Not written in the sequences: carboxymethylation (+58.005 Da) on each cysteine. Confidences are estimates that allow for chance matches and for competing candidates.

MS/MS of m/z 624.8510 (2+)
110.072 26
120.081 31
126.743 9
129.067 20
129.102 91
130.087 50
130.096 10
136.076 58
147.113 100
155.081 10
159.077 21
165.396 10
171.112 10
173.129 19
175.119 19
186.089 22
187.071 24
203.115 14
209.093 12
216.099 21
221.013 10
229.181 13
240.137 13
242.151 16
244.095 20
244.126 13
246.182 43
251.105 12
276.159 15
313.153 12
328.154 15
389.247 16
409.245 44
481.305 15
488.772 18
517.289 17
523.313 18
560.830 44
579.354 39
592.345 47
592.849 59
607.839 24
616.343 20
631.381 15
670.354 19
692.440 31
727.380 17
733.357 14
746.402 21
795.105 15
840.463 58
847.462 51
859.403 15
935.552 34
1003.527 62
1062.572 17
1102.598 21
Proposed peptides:
- GAGQDKLGIYVK, probability 99%
Mods: none; Theoretical neutral mass: 1247.6874 Da; Mass error: +0.0 ppm; Backbone bonds with an ion: 9 of 11; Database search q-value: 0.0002; Source protein: Afadin (AFDN, P55196); Organism: Homo sapiens; Order not fixed by the main ion series: G1-A2, D5-K6
Fragment matches: 147.113 -> y(1)+; 129.102 -> y(1)-H2O+; 1003.527 -> b(10)+; 840.463 -> b(9)+; 136.076 -> immonium Y; 130.087 -> y(1)-NH3+; 409.245 -> y(3)+; 560.830 -> y(10)++; 246.182 -> y(2)+; 579.354 -> y(5)+; 935.552 -> y(8)+; 692.440 -> y(6)+; 186.089 -> b(3)+; 216.099 -> int. QD-CO; 1102.598 -> b(11)+; 129.067 -> b(2)+; 616.343 -> precursor-NH3++; 244.095 -> int. QD; 670.354 -> b(7)+; 523.313 -> y(9)-H2O++; 727.380 -> b(8)+; 171.112 -> int. LG

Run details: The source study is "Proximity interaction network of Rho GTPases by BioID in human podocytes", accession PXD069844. Sample organism: Homo sapiens. Conditions of this sample: material: immortalized podocytes, streptavidin pulldown; treatment: BioID bait Rac1; genotype: wild type. Protein digestion was performed with trypsin. Recorded on Orbitrap Fusion.